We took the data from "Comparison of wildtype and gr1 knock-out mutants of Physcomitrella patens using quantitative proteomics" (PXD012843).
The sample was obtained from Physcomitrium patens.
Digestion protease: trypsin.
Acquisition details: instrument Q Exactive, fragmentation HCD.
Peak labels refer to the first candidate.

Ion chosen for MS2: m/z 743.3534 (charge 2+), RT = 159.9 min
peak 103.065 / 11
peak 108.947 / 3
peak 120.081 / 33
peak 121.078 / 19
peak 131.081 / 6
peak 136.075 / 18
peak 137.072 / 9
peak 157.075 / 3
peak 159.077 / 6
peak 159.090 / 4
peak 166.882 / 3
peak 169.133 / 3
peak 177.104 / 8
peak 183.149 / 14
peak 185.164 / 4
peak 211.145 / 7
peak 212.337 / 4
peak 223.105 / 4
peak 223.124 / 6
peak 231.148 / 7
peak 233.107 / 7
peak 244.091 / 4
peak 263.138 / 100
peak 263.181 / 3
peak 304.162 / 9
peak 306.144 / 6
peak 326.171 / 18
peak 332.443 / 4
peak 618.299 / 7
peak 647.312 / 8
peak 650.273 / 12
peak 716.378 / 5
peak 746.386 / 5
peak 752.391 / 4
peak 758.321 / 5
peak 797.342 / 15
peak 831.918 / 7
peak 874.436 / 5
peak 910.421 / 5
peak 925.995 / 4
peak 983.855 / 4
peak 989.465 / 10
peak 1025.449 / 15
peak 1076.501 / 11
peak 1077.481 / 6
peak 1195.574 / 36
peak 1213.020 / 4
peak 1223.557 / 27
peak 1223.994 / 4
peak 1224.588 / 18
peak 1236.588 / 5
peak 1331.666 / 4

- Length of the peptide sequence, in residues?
  12 residues long.

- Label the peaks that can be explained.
  263.138: y2 +PF, 647.312: b5, 746.386: b6 +V, 874.436: b7 +Q, 989.465: b8 +D, 1076.501: b9 +S, 1223.557: b10 +F, 1195.574: a10, 120.081: Imm-F

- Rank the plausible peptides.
  VRDFEVQDSFPF, very high

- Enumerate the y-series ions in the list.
  y2.

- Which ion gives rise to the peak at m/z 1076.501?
  The annotation at m/z 1076.501 is b9, which stands for the first 9 residues (VRDFEVQDS), charge 1+.

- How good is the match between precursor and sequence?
  The theoretical m/z is 743.3541, which gives an error of -0.9 ppm.